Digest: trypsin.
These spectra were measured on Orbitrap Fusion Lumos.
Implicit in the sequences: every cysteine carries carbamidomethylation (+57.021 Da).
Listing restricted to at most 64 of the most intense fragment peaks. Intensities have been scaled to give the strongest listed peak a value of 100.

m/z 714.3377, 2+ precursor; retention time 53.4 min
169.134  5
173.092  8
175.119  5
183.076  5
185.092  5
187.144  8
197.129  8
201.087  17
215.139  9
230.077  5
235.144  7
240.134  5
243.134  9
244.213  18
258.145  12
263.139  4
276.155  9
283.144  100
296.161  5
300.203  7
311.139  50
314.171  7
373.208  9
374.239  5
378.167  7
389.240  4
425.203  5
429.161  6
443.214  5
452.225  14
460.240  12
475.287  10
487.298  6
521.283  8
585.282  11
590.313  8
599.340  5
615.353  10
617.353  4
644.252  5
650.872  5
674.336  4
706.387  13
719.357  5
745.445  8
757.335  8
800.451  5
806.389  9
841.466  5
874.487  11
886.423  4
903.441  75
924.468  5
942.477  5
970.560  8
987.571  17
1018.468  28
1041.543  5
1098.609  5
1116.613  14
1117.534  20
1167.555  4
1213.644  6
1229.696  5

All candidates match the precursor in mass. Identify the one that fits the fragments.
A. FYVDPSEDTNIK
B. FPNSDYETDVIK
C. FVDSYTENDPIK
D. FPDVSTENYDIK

FYVDPSEDTNIK, candidate A.

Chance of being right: 99%
Assigned peaks:
  374.239 y(3) +NIK
  475.287 y(4) +T
  590.313 y(5) +D
  719.357 y(6) +E
  806.389 y(7) +S
  903.441 y(8) +P
  452.225 y(8)^2+
  1018.468 y(9) +D
  1117.534 y(10) +V
  311.139 b(2) +FY
  886.423 y(8)-NH3
  283.144 a(2)
  185.092 PS internal
  235.144 YV-CO internal
  263.139 YV internal
  378.167 YVD internal
  429.161 DPSE internal
  644.252 PSEDTN internal